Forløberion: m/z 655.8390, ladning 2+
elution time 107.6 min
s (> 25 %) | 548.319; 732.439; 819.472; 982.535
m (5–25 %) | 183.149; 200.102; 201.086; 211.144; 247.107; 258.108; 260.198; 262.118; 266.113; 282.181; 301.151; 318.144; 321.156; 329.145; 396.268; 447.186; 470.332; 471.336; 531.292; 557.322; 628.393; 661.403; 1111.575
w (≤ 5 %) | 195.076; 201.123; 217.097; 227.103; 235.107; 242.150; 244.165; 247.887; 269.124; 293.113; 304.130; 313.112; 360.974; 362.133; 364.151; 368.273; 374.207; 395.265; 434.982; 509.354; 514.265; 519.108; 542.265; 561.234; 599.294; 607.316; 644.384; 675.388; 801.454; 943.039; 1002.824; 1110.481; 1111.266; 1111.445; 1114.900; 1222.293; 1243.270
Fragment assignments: 548.319: y4, 661.403: y5, 732.439: y6, 819.472: y7, 982.535: y8, 1111.575: y9, 200.102: b3, 329.145: b4, 321.156: y2-NH3, 531.292: y4-NH3, 801.454: y7-H2O, 561.234: b6-H2O, 301.151: a4, 183.149: int LP-CO, 201.086: int AE, 211.144: int LP, 258.108: int GAE, 282.181: int ALP, 293.113: int EY, 364.151: int AEY, 374.207: int PLY, 395.265: int ALPL
Suggested sequence: AGAEYSALPLYR (confident)
Theoretical neutral mass: 1309.6667 Da
Precursor mass error: -2.4 ppm
Intensity explained: 68%
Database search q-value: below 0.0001
Source protein: Enolase 2 (eno2, Q8KG25)
Position in protein: 120-131
Species: Chlorobaculum tepidum
Measured neutral mass: 1309.663 Da
Stretches of unproven order: A1-A3, P9-R12

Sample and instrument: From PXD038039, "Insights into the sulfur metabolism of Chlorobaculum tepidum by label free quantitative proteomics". Sample species: Chlorobaculum tepidum TLS. Proteins were proteolysed with trypsin. The method of fragmentation was HCD.